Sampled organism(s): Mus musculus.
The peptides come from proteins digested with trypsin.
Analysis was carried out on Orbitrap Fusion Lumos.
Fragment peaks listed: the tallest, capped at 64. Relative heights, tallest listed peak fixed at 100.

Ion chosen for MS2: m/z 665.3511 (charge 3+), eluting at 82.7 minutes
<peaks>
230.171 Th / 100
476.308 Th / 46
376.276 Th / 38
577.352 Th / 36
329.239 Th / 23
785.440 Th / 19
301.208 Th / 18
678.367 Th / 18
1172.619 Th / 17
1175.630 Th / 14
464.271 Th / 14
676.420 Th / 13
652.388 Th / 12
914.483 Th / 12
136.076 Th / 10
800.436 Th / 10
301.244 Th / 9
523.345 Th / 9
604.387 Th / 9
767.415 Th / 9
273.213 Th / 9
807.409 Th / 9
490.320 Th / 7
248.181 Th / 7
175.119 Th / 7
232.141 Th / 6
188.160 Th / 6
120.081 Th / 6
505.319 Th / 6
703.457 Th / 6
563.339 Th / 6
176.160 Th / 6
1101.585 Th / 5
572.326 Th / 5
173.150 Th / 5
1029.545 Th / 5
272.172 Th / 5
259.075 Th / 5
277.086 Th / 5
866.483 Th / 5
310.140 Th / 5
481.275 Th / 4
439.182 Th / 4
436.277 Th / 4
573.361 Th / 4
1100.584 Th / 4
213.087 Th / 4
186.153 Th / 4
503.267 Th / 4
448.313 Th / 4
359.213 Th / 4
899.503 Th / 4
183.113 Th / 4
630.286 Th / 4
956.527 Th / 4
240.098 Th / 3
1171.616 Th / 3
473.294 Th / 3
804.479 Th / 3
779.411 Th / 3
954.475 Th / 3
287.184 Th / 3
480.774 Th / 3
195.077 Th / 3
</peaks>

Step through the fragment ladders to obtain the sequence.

The neutral mass calculated from the precursor m/z 665.3511 and charge 3+ is 1993.031 Da.

From the C-terminus, the y series, with water plus one proton (19.018) as its origin:
y1 376.276: +357.258 = K(+229.16)
y2 490.320: +114.044 = N
y3 577.352: +87.032 = S
y4 676.420: +99.068 = V
y5 804.479: +128.059 = Q
Gap from the last y ion to MH+: 1189.56 = residues not identified by this step

b ladder, starting at 1.007 for a proton, read from the N-terminus:
b1 329.239: +328.232 = V with the terminal +229.16
b2 476.308: +147.069 = F
b3 573.361: +97.053 = P
b5 785.440: +212.079 = maybe D + P; order not shown
b6 914.483: +129.043 = E

b 914.483 plus y 804.479 differs from the neutral mass plus two protons by 276.08 = maybe E + M(+15.99); order not shown

What the steps support is (tmt)-VFP[gap 212.079]E[gap 276.08]QVSNK(tmt); they leave the rest open.

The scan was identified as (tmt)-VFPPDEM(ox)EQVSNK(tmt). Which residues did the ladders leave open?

PD weighs 212.080, for the gap of 212.079.
M(ox)E weighs 276.078, for the gap of 276.08.
Calculated mass 1993.023 Da; observed 1993.031 Da.

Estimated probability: 0.99
Fragment matches: y1+ 376.28 | y2+ 490.32 | y3+ 577.35 | y4+ 676.42 | y5+ 804.48 | b1+ 329.24 | b2+ 476.31 | b3+ 573.36 | b5+ 785.44 | b6+ 914.48 | y2-NH3+ 473.29 | a1+ 301.24 | a2+ 448.31 | int. PPD 310.14 | int. PPDE 439.18 | F immonium 120.08 | intact tag 230.17